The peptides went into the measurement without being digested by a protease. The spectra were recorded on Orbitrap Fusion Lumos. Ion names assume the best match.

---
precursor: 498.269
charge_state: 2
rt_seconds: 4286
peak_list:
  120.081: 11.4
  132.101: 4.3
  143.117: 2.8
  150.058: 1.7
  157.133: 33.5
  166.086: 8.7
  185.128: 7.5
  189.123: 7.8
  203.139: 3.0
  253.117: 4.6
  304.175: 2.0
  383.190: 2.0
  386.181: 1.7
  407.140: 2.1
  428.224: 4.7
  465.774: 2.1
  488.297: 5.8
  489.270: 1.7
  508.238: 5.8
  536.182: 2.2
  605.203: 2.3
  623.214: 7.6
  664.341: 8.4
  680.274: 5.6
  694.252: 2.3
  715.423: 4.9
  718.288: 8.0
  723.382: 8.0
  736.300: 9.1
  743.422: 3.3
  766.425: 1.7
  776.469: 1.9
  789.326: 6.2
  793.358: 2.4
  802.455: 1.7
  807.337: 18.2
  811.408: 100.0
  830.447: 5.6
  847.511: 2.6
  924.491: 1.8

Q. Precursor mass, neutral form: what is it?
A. M = (m/z − 1.00728) × 2 = 994.523 Da.

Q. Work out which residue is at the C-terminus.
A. Phenylalanine, written F.

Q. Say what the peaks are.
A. y1 at 166.086, y2 at 253.117, y5 at 508.238, y6 at 664.341, y7 at 811.408, y8 at 924.491, b2 at 185.128, b4 at 488.297, b7 at 743.422, b8 at 830.447, a2 at 157.133, a7 at 715.423, a8 at 802.455, internal FR at 304.175, imm(F) at 120.081

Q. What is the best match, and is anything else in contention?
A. {"AIFRPGTSF": "99%"}

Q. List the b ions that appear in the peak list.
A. b2, b4, b7 and b8.

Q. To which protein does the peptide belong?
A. Voltage-dependent R-type calcium channel subunit alpha-1E (CACNA1E, Q15878), residues 558 to 566.

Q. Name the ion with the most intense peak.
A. The signal at m/z 811.408 corresponds to y7, namely the last 7 residues (FRPGTSF), charge 1+.

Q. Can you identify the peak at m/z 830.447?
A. That peak, m/z 830.447, is b8: the first 8 residues (AIFRPGTS), charge 1+.